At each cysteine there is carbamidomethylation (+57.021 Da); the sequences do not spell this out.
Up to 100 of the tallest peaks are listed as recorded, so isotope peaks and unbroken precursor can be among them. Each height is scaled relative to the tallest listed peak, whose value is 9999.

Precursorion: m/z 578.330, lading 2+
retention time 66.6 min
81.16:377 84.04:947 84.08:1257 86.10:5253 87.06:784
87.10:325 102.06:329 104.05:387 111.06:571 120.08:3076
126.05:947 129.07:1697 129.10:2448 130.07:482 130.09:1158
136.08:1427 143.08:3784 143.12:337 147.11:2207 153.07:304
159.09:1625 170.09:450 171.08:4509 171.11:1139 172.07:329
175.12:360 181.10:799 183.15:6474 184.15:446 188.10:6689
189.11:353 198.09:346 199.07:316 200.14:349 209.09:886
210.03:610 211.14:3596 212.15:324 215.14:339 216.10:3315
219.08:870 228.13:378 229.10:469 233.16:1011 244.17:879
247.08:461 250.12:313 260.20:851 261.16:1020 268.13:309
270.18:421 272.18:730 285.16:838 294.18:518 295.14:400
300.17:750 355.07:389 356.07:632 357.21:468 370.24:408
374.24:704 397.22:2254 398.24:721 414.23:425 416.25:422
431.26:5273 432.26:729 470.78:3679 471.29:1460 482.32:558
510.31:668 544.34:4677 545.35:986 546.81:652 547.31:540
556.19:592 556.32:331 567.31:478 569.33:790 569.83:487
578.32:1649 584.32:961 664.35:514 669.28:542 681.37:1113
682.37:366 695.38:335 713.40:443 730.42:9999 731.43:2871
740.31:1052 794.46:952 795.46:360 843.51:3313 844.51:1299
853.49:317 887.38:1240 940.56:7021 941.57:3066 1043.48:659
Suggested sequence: NTPLWIGNIK [almost certain]
Modified residues: none | Calculated mass: 1154.6448 Da | Explained intensity: 68% | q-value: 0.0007 | Order not shown by the fragments: N1-T2
Peak identities:
730.42 → y6
940.56 → y8
188.10 → a2
183.15 → internal-PL-CO
431.26 → y4
86.10 → L/I immonium
544.34 → y5
470.78 → y8^2+
211.14 → internal-PL
216.10 → b2
843.51 → y7
941.57 → y8 iso1
731.43 → y6 iso1
129.10 → y1-H2O
397.22 → internal-PLW
147.11 → y1
159.09 → W immonium
844.51 → y7 iso1
84.08 → K-NH3 immonium
130.09 → y1-NH3
171.11 → internal-IG
681.37 → internal-PLWIGN
545.35 → y5 iso1
260.20 → y2
285.16 → a3
569.33 → prec-H2O^2+
87.06 → a1
300.17 → internal-LW
272.18 → internal-LW-CO
432.26 → y4 iso1
374.24 → y3
510.31 → internal-PLWI
569.83 → prec-H2O^2+ iso1
357.21 → y3-NH3
184.15 → internal-PL-CO iso1
713.40 → y6-NH3
414.23 → y4-NH3
295.14 → b3-H2O
228.13 → internal-NI
682.37 → internal-PLWIGN iso1
189.11 → a2 iso1
200.14 → internal-NI-CO
198.09 → b2-H2O
143.12 → internal-IG-CO
172.07 → internal-GN
87.10 → L/I immonium iso1
212.15 → internal-PL iso1
199.07 → b2-NH3

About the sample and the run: Material from Segatella baroniae B14 was analysed. Sample conditions: strain: B14; material: cells; medium: M2-B. Cleaved with trypsin. Which instrument and fragmentation? Q Exactive HF and HCD.